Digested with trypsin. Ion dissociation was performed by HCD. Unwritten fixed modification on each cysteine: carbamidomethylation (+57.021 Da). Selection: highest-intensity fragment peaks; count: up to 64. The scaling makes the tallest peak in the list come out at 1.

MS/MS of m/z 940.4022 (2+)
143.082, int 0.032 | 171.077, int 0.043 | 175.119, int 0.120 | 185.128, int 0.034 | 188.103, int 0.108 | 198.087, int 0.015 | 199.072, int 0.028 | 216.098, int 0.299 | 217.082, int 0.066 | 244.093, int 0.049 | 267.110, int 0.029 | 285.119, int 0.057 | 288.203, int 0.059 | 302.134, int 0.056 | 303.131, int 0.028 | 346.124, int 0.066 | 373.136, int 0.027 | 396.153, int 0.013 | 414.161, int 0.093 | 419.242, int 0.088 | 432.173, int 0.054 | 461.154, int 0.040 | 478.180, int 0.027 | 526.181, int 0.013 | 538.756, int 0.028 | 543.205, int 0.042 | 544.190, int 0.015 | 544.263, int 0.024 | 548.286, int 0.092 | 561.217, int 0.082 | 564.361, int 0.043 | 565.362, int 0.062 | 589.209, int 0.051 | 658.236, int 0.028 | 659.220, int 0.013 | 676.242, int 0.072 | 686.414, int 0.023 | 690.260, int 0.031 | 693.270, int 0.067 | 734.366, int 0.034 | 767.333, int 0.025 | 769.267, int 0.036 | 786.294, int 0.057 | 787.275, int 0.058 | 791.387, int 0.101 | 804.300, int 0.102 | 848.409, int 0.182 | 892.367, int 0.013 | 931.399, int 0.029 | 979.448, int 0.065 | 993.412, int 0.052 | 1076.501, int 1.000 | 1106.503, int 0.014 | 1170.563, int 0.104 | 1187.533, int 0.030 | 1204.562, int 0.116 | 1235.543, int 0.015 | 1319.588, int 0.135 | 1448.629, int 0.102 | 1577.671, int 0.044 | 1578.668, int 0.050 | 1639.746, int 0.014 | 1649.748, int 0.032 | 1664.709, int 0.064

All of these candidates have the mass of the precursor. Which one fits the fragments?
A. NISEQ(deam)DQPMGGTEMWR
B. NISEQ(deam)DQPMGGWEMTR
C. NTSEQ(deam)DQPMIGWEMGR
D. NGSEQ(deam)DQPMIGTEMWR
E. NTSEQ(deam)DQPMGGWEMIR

Answer E: NTSEQ(deam)DQPMGGWEMIR.

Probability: 99%
Annotated peaks:
mz,ion
175.119,y(1)
288.203,y(2)
419.242,y(3)
548.286,y(4)
734.366,y(5)
791.387,y(6)
848.409,y(7)
979.448,y(8)
1076.501,y(9)
538.756,y(9)^2+
1204.562,y(10)
1319.588,y(11)
1448.629,y(12)
1577.671,y(13)
1664.709,y(14)
216.098,b(2)
303.131,b(3)
432.173,b(4)
561.217,b(5)
676.242,b(6)
804.300,b(7)
1187.533,y(10)-NH3
198.087,b(2)-H2O
199.072,b(2)-NH3
285.119,b(3)-H2O
414.161,b(4)-H2O
543.205,b(5)-H2O
544.190,b(5)-NH3
658.236,b(6)-H2O
659.220,b(6)-NH3
786.294,b(7)-H2O
787.275,b(7)-NH3
188.103,a(2)
931.399,precursor-H2O^2+
217.082,internal-SE
244.093,internal-DQ
346.124,internal-SEQ(deam)
373.136,internal-Q(deam)DQ
461.154,internal-SEQ(deam)D
1578.668,y(13) 13C